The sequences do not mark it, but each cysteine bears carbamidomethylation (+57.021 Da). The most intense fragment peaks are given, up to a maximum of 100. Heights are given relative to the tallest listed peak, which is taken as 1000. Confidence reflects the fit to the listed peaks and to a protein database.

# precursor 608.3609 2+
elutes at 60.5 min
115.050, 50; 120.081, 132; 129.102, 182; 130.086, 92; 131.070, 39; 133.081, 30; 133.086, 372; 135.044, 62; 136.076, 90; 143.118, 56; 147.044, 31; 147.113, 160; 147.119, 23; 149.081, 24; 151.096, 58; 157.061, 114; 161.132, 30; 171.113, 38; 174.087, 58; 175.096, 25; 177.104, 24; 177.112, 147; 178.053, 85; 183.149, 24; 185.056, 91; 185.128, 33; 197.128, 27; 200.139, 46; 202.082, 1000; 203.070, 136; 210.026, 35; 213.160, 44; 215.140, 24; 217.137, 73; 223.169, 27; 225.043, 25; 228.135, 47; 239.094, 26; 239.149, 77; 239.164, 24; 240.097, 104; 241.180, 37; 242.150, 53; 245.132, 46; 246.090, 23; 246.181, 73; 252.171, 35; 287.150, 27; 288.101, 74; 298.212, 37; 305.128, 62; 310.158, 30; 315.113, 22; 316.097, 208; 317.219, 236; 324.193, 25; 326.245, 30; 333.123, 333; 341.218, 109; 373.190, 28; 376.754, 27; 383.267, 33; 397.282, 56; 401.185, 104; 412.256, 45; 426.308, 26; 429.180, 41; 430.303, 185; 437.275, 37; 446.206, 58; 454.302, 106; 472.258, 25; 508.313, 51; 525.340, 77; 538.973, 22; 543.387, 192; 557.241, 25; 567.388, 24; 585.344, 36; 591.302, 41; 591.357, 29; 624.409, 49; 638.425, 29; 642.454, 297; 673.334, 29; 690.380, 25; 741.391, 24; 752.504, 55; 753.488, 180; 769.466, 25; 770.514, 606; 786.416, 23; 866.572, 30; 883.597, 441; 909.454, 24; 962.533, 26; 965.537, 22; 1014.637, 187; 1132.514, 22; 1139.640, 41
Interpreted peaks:
y1	147.113
y2	246.181
y3	317.219
y4	430.303
y5	543.387
y6	642.454
y7	770.514
y8	883.597
y9	1014.637
b2	202.082
b3	333.123
b4	446.206
b6	673.334
b7	786.416
y1-18	129.102
y1-17	130.086
y7-17	753.488
y8-17	866.572
b2-17	185.056
b3-18	315.113
b3-17	316.097
b4-17	429.180
b5-17	557.241
a2	174.087
a3	305.128
int AV-28	143.118
int AV	171.113
int IA	185.128
int QV-28	200.139
int VL	213.160
int ML-28	217.137
int QV	228.135
int LQ	242.150
int ML	245.132
int NM	246.090
int LIA	298.212
int VLI	326.245
int LQV	341.218
int MLQ	373.190
int VLIA	397.282
int LQVL	454.302
int MLQV	472.258
Proposed peptides:
- SNMLQVLIAVK: secure
Modified residues: none; Molecular formula: C54H98N14O15S; Monoisotopic mass: 1214.7057 Da; Error: +1.3 ppm; Bond coverage: 9 of 10

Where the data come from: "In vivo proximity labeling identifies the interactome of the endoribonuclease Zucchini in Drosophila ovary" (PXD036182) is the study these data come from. The material is from Drosophila melanogaster. Experimental condition: material: ovary; extract: streptavidin-enriched biotinylated peptides. Protein cleavage by trypsin. Run on Orbitrap Eclipse, fragmented with HCD.